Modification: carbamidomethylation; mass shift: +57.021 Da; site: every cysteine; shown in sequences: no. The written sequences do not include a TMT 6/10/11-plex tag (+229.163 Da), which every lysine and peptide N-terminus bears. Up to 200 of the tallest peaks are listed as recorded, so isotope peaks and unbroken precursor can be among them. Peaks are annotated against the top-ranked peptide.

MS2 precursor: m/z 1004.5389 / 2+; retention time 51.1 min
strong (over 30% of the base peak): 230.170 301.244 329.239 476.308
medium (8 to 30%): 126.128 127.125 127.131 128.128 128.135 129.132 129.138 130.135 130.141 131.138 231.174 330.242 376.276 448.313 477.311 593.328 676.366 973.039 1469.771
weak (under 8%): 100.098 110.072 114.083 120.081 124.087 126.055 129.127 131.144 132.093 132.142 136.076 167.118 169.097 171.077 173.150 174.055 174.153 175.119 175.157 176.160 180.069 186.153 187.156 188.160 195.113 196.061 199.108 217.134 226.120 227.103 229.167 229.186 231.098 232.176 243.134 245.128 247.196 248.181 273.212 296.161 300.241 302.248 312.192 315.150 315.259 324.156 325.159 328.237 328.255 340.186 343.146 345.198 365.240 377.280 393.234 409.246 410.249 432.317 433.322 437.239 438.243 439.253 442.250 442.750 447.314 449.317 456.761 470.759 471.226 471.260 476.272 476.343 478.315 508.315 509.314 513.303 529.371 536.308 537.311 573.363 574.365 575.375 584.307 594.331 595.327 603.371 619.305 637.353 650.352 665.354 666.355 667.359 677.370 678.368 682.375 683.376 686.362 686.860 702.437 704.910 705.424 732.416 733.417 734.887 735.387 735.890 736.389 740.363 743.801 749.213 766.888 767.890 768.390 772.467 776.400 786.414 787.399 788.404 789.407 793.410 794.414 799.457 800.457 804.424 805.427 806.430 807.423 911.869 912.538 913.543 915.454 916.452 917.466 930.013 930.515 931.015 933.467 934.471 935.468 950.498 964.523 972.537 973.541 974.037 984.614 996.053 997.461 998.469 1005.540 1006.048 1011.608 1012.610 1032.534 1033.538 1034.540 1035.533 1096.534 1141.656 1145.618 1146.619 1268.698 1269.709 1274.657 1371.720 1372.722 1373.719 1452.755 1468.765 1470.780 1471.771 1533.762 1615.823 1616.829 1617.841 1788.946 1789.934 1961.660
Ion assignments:
376.276 → y1
536.308 → y2
593.328 → y3
740.363 → y4
997.461 → y6
1096.534 → y7
766.888 → y11(2+)
329.239 → b1
476.308 → b2
573.363 → b3
799.457 → b5
912.538 → b6
1011.608 → b7
676.366 → y4-CH4SO
804.424 → y5-CH4SO
933.467 → y6-CH4SO
1032.534 → y7-CH4SO
1145.618 → y8-CH4SO
1274.657 → y9-CH4SO
1371.720 → y10-CH4SO
1468.765 → y11-CH4SO
734.887 → y11-CH4SO(2+)
301.244 → a1
448.313 → a2
972.537 → precursor-CH4SO(2+)
167.118 → int(PP-CO)
195.113 → int(PP)
199.108 → int(PE-CO)
217.134 → int(FP-CO)
227.103 → int(PE)
243.134 → int(EI)
245.128 → int(FP)
324.156 → int(PPE)
340.186 → int(PEI)
437.239 → int(PPEI)
439.253 → int(PEIV)
471.226 → int(FPPE)
665.354 → int(PPEIVE)
120.081 → imm(F)
230.170 → tag ion
126.128 → reporter
127.125 → reporter
127.131 → reporter
128.128 → reporter
128.135 → reporter
129.127 → reporter
129.132 → reporter
129.138 → reporter
130.135 → reporter
130.141 → reporter
131.138 → reporter
131.144 → reporter
132.142 → reporter isotope
231.174 → tag ion isotope
232.176 → tag ion 2nd isotope
302.248 → a1 isotope
325.159 → int(PPE) isotope
330.242 → b1 isotope
377.280 → y1 isotope
438.243 → int(PPEI) isotope
449.317 → a2 isotope
477.311 → b2 isotope
478.315 → b2 2nd isotope
537.311 → y2 isotope
574.365 → b3 isotope
594.331 → y3 isotope
666.355 → int(PPEIVE) isotope
667.359 → int(PPEIVE) 2nd isotope
677.370 → y4-CH4SO isotope
678.368 → y4-CH4SO 2nd isotope
735.387 → y11-CH4SO(2+) isotope
735.890 → y11-CH4SO(2+) 2nd isotope
736.389 → y11-CH4SO(2+) 3rd isotope
800.457 → b5 isotope
805.427 → y5-CH4SO isotope
806.430 → y5-CH4SO 2nd isotope
913.543 → b6 isotope
934.471 → y6-CH4SO isotope
935.468 → y6-CH4SO 2nd isotope
973.039 → precursor-CH4SO(2+) isotope
973.541 → precursor-CH4SO(2+) 2nd isotope
974.037 → precursor-CH4SO(2+) 3rd isotope
1012.610 → b7 isotope
1033.538 → y7-CH4SO isotope
1034.540 → y7-CH4SO 2nd isotope
1146.619 → y8-CH4SO isotope
1372.722 → y10-CH4SO isotope
1373.719 → y10-CH4SO 2nd isotope
1469.771 → y11-CH4SO isotope
1470.780 → y11-CH4SO 2nd isotope
1471.771 → y11-CH4SO 3rd isotope
Candidate: VFPPEIVEQM[Oxidation]GCK, firm, 99%
Chemical formula: C84[13C]8H148N18[15N]2O25S2
Mass error: +2.9 ppm
Matched intensity: 84%
Bonds covered: 10 of 12
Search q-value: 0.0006
Protein match: Vesicle-fusing ATPase (Nsf, P46460)
Protein positions: 239-251
Taxon: Mus musculus
Neutral mass: 2007.063 Da

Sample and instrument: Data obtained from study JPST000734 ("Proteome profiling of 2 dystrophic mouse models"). Derived from Mus musculus. Sample details: strain: C57BL/6 background; material: tibialis anterior muscle; health: mixed: healthy and Duchenne muscular dystrophy models; time: 16 weeks of age; multiplexed genotypes: wild type, mdx, mdx52 (3 mice each); fraction: IEF fraction 53. Protease for the digest: trypsin. Instrument and fragmentation method: Q Exactive, HCD.